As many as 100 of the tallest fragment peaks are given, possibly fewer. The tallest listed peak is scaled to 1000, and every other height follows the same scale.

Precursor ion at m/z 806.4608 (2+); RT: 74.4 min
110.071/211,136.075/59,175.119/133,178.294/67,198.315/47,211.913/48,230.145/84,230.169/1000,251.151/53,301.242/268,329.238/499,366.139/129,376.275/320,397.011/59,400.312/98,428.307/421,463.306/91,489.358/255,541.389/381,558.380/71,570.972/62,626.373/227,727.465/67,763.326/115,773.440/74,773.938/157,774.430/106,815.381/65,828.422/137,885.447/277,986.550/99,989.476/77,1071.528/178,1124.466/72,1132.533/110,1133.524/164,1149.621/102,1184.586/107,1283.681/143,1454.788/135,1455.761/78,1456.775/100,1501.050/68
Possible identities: {"(tmt)-VVLWGSDYSK(tmt)": "99%"}
PTMs: a TMT 6/10/11-plex tag on the N-terminus and a TMT 6/10/11-plex tag on K10; Monoisotopic mass: 1610.9074 Da; Explained intensity: 62%; Bond coverage: 8 of 9; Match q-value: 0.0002; Precursor neutral mass: 1610.907 Da; Order taken from the database: S6-D7
Identified fragments: imm. Y at 136.075, whole tag at 230.169, a1 at 301.242, b1 at 329.238, y1 at 376.275, a2 at 400.312, b2 at 428.307, y2 at 463.306, b3 at 541.389, y3 at 626.373, b4 at 727.465, y5 at 828.422, y6 at 885.447, b7 at 986.550, y7 at 1071.528, b8 at 1149.621, y9 at 1283.681

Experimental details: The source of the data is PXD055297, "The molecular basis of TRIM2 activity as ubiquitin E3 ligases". Species in the dataset: Homo sapiens and Mus musculus. Experimental condition: method: TMT isobaric labelling, high pH reversed-phase fractionation, nanoLC-MS/MS DDA; fraction: fraction 7. Peptides were generated by digestion with trypsin. The spectra were recorded with HCD fragmentation.